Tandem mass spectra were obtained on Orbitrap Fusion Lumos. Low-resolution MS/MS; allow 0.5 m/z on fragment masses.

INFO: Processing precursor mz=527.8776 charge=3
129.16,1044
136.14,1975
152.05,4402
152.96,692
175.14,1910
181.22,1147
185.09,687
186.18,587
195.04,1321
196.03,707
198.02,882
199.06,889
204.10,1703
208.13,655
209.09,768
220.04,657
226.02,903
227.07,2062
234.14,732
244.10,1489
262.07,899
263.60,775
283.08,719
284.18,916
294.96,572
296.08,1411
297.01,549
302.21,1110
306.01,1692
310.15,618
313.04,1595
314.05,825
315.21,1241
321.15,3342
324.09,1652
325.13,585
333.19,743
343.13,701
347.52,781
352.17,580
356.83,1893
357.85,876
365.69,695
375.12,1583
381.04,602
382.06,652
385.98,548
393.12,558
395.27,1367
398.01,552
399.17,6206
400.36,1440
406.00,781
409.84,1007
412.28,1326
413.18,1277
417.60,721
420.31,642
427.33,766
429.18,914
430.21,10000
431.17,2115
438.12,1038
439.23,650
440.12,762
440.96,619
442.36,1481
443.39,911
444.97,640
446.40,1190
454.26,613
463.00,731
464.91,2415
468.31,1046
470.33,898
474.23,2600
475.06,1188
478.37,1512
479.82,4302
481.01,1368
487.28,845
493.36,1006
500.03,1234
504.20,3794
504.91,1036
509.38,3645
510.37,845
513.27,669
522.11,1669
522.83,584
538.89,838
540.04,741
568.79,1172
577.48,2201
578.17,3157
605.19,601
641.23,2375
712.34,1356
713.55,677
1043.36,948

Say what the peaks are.
y1 = 175.14, b2-H3PO4 = 198.02, y2-H2O = 244.10, y2 = 262.07, b2 = 296.08, b3-H3PO4 = 313.04, y5++ = 321.15, y6++ = 356.83, y3 = 375.12, y8++ = 464.91, y4 = 504.20, y5 = 641.23, y6 = 712.34, y9 = 1043.36

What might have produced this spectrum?
S(ph)QDQDSEAHELSR (probable) / SQDQDS(ph)EAHELSR (unlikely)

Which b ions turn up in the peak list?
b2.

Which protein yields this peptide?
Zinc finger CCCH domain-containing protein 18 (Zc3h18, Q0P678), residues 75 to 87.

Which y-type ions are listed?
y1, y2, y3, y4, y5, y6, y8 and y9.

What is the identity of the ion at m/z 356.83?
m/z 356.83 corresponds to y6++, i.e. the last 6 residues (AHELSR), charge 2+.